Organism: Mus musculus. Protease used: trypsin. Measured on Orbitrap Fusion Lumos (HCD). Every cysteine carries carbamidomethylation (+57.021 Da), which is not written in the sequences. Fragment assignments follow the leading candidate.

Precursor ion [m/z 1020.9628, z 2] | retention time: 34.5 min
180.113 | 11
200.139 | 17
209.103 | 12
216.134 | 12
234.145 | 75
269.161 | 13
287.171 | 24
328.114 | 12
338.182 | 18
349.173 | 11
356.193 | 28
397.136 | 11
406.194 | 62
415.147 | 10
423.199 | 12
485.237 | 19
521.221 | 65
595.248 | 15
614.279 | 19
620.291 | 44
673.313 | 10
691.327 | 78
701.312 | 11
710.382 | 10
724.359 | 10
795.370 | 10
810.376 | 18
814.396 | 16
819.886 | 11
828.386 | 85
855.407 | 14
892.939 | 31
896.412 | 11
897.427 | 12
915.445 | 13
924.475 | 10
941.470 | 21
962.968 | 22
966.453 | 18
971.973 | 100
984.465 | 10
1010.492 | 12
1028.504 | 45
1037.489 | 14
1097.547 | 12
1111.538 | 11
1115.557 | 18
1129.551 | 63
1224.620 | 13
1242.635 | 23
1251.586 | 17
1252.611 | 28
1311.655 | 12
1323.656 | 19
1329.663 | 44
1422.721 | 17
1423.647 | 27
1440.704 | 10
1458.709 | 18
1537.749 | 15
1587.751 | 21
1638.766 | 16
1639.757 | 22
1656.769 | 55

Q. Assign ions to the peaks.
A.
| m/z | ion |
|---|---|
| 234.145 | y2+ +SK |
| 349.173 | y3+ +D |
| 406.194 | y4+ +G |
| 521.221 | y5+ +D |
| 620.291 | y6+ +V |
| 691.327 | y7+ +A |
| 828.386 | y8+ +H |
| 941.470 | y9+ +L |
| 1028.504 | y10+ +S |
| 1129.551 | y11+ +T |
| 1242.635 | y12+ +L |
| 1329.663 | y13+ +S |
| 1458.709 | y14+ +E |
| 1587.751 | y15+ +E |
| 287.171 | b3+ +SAK |
| 216.134 | y2-H2O+ |
| 673.313 | y7-H2O+ |
| 810.376 | y8-H2O+ |
| 1010.492 | y10-H2O+ |
| 1111.538 | y11-H2O+ |
| 1224.620 | y12-H2O+ |
| 1311.655 | y13-H2O+ |
| 1440.704 | y14-H2O+ |
| 1656.769 | y16-H3PO4+ |
| 892.939 | y17-H3PO4++ |
| 269.161 | b3-H2O+ |
| 356.193 | b4-H3PO4+ |
| 485.237 | b5-H3PO4+ |
| 614.279 | b6-H3PO4+ |
| 701.312 | b7-H3PO4+ |
| 814.396 | b8-H3PO4+ |
| 915.445 | b9-H3PO4+ |
| 1115.557 | b11-H3PO4+ |
| 1252.611 | b12-H3PO4+ |
| 1323.656 | b13-H3PO4+ |
| 1422.721 | b14-H3PO4+ |
| 1537.749 | b15-H3PO4+ |
| 855.407 | b17-H3PO4++ |
| 971.973 | precursor-H3PO4++ |
| 200.139 | internal-AK |
| 209.103 | internal-HA |
| 338.182 | internal-SLH |
| 423.199 | internal-HAVD |

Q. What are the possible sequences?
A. SAKS(+79.97)EESLTSLHAVDGDSK, 99%

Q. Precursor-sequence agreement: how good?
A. Computed m/z 1020.9597, giving +3.0 ppm error.

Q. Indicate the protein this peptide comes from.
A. Rho GTPase-activating protein 32 (Arhgap32, Q811P8), residues 703 to 721.

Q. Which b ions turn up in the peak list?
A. b3.